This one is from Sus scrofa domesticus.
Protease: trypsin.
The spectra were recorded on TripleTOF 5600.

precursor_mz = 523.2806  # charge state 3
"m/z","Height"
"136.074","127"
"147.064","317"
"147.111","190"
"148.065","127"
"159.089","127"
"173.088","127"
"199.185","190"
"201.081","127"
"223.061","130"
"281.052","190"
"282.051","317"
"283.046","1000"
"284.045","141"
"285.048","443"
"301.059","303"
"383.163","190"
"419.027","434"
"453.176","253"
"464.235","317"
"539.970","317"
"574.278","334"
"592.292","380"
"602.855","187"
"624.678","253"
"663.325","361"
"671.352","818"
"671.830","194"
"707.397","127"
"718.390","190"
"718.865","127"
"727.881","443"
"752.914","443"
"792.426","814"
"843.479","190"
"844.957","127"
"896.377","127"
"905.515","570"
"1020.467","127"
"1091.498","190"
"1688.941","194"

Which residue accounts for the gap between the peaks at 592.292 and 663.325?
Observed difference: 71.033. Matching residue: alanine (A). Residue mass: 71.037.

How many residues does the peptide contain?
Residues: 13.

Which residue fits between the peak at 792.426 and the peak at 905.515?
The observed gap, 113.089, agrees with the residue mass of leucine or isoleucine (L/I), 113.084.

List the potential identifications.
LIIHADELAQMWK - 0.99

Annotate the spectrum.
b7 = 792.43, b8 = 905.52, y12^2+ = 727.88, y4 = 592.29, y5 = 663.33, y4-H2O = 574.28, y3 = 464.24, int(HADE) = 453.18, y9 = 1091.50, y1 = 147.11, y12-H2O^2+ = 718.87, y8 = 1020.47

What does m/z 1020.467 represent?
The signal at m/z 1020.467 corresponds to y8, namely the last 8 residues (DELAQMWK), charge 1+.

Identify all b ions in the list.
b7 and b8.

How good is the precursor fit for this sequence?
Since the calculated m/z is 523.2816, the error works out to -1.8 ppm.

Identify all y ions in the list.
y1, y3, y4, y5, y8, y9 and y12.